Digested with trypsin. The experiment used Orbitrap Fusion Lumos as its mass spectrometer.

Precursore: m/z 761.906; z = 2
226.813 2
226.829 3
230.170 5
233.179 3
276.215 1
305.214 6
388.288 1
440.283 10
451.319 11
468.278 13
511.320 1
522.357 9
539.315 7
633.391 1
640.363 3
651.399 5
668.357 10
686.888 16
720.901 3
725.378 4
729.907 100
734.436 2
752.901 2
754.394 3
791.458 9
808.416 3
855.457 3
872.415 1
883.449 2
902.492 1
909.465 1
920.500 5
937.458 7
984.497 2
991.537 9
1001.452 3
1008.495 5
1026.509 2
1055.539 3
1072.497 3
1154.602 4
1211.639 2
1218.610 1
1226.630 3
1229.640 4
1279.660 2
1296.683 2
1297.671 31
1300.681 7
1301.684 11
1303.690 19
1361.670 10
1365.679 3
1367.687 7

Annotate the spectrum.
{"451.319": "y1 +K(+304.21)", "522.357": "y2 +A", "651.399": "y3 +E", "855.457": "y5 +GM(+15.99)", "984.497": "y6 +E", "1055.539": "y7 +A", "468.278": "b1 +(+304.21)-Y", "539.315": "b2 +A", "668.357": "b3 +E", "725.378": "b4 +G", "872.415": "b5 +M(+15.99)", "1001.452": "b6 +E", "1072.497": "b7 +A", "633.391": "y3-18", "734.436": "y4-64", "791.458": "y5-64", "920.500": "y6-64", "991.537": "y7-64", "808.416": "b5-64", "937.458": "b6-64", "1008.495": "b7-64", "440.283": "a1", "511.320": "a2", "640.363": "a3", "729.907": "precursor-64(2+)", "752.901": "precursor-18(2+)", "305.214": "tag ion"}

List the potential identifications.
(+304.21)-YAEGM(+15.99)EAK(+304.21)
Certainty: very high

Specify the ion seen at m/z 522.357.
You are looking at y2 at m/z 522.357, which corresponds to the last 2 residues (AK), charge 1+.

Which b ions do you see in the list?
b1, b2, b3, b4, b5, b6 and b7.

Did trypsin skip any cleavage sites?
No, none.